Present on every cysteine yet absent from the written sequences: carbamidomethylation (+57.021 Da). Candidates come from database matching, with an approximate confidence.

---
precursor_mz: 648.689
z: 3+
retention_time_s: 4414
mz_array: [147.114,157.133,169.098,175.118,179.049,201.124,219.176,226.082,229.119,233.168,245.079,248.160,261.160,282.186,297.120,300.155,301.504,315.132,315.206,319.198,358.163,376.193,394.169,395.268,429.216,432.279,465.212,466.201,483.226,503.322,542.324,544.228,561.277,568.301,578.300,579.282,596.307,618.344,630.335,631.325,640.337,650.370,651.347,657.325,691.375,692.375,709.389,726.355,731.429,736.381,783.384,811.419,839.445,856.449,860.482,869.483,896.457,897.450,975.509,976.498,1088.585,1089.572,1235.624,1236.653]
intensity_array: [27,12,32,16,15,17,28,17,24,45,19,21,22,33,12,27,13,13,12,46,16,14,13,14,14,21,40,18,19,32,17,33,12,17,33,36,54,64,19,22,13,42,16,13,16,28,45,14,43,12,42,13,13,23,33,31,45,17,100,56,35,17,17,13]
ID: ENAPAIIFIDEIDAIATK (prob. 0.99)
Modifications: none; Molecular formula: C88H142N20O29; Calculated mass: 1943.0252 Da; Explained intensity: 59%; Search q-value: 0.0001; Measured neutral mass: 1943.045 Da
Annotated peaks:
- y1, 147.114
- int AP, 169.098
- int ID-28, 201.124
- b2-18, 226.082
- int ID, 229.119
- int DE, 245.079
- y2, 248.160
- int IF, 261.160
- b3-18, 297.120
- int IDA, 300.155
- b3, 315.132
- y3, 319.198
- int IDE, 358.163
- b4-18, 394.169
- int PAII, 395.268
- y4, 432.279
- b5-18, 465.212
- b5-17, 466.201
- b5, 483.226
- y5, 503.322
- b6-18, 578.300
- b6-17, 579.282
- b6, 596.307
- y6, 618.344
- b7-18, 691.375
- b7-17, 692.375
- b7, 709.389
- y7, 731.429
- b8-17, 839.445
- b8, 856.449
- y8, 860.482
- y9, 975.509
- y10, 1088.585

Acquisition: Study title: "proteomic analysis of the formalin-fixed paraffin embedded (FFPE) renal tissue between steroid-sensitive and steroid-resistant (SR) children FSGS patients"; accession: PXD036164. Organism: Homo sapiens. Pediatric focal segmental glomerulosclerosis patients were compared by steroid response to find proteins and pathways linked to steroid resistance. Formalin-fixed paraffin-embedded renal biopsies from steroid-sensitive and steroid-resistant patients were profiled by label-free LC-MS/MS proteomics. Digested with trypsin. Instrument: Q Exactive HF (fragmentation by HCD).